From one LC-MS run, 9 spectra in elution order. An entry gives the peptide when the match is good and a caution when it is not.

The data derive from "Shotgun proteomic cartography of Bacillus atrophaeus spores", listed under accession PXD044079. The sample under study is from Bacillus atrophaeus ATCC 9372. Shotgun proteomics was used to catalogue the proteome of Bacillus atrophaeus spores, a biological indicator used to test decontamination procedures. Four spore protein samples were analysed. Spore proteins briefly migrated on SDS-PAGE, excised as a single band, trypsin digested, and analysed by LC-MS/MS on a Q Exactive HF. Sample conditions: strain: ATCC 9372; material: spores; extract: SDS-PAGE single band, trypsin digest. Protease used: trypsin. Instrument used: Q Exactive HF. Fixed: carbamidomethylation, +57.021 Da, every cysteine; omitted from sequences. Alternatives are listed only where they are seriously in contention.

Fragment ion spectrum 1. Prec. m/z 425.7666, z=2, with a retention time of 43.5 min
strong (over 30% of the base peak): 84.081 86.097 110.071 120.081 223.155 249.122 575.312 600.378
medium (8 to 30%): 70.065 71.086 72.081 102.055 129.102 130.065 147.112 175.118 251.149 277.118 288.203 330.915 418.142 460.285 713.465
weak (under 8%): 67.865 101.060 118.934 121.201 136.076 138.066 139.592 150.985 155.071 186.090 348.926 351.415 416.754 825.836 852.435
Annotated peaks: 70.065 (imm P) | 72.081 (imm V) | 84.081 (imm K-17) | 110.071 (imm H) | 129.102 (y1-18) | 147.112 (y1) | 416.754 (precursor-18^2) | 713.465 (y7)
Matches:
  HKGKGPVK, 40%
  anything else, 60%

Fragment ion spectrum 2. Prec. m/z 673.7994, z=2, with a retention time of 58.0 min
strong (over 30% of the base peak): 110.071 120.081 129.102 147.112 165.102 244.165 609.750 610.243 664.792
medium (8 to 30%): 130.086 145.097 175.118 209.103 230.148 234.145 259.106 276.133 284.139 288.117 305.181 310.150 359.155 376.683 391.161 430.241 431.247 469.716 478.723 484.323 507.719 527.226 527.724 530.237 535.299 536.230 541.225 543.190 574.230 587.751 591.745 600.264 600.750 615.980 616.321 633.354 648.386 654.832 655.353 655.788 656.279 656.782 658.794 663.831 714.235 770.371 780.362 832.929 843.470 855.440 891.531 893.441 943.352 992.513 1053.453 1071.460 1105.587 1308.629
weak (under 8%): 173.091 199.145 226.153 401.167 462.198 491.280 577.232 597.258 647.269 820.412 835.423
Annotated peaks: no ion series assigned
Matches: unknown

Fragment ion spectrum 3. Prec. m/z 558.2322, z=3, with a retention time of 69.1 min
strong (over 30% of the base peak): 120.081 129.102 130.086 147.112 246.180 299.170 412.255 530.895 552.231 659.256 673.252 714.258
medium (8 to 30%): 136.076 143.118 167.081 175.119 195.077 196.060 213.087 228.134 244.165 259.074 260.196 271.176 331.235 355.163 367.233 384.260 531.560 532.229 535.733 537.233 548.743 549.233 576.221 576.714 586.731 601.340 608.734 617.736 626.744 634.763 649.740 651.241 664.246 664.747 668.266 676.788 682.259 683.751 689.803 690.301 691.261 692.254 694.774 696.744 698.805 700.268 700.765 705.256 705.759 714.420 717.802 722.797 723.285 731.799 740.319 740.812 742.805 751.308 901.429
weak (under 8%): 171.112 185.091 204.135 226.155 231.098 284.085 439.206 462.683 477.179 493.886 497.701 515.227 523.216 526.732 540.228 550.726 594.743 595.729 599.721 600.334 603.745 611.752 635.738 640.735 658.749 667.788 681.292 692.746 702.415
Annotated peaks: no ion series assigned
Matches: no peptide assigned

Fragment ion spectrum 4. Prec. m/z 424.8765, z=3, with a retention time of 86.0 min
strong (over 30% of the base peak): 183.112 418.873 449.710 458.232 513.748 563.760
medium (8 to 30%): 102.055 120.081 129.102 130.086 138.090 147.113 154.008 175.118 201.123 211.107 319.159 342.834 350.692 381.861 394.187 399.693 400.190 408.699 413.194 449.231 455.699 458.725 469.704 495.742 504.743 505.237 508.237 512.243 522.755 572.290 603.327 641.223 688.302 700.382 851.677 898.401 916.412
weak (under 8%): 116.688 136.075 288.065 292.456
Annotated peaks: no ion series assigned
Matches: unassigned

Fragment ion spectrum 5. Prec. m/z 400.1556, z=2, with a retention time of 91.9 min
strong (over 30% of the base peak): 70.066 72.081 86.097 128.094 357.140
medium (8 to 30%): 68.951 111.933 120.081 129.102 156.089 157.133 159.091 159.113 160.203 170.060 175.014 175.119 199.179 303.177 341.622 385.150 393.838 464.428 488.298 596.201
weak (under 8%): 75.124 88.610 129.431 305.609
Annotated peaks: no ion series assigned
Matches: no reliable match

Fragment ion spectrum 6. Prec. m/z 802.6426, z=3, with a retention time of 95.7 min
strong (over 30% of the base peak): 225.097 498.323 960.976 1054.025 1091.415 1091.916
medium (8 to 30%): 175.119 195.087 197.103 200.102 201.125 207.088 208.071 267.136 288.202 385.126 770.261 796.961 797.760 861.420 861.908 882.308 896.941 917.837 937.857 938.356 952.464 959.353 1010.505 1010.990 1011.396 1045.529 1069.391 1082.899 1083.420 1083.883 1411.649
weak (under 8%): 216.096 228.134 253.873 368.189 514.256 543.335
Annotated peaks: no ion series assigned
Matches: not identified

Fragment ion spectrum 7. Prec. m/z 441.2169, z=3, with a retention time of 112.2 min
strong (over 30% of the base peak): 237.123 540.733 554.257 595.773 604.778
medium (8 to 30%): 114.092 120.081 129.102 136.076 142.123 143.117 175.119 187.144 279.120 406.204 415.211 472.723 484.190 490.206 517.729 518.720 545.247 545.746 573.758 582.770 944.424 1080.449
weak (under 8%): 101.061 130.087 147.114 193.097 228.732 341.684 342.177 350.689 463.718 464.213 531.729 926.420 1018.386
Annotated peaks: no ion series assigned
Matches: no confident match

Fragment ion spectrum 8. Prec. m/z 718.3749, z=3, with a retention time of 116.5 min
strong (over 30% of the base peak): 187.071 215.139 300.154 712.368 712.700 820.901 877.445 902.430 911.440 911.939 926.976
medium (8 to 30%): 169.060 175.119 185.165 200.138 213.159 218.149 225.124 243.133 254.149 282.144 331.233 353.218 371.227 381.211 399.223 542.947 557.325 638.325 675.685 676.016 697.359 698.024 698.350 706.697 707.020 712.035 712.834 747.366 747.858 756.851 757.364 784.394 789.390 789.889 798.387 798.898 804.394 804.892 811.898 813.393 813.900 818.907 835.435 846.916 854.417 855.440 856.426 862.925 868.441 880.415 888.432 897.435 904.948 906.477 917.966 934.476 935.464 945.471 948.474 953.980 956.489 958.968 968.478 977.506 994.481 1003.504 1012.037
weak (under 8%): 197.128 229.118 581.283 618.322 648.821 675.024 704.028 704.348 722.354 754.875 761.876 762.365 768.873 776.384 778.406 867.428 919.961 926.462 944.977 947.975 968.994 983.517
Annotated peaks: no ion series assigned
Matches: not identified

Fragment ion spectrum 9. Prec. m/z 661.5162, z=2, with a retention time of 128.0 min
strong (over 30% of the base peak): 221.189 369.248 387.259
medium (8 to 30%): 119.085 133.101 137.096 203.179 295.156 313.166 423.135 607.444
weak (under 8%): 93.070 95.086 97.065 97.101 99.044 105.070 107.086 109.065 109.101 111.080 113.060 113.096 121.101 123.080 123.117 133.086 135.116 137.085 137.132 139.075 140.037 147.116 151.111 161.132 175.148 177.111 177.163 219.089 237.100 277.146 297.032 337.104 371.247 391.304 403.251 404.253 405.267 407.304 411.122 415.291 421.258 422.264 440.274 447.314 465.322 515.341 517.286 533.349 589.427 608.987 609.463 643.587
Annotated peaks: no ion series assigned
Matches: no peptide assigned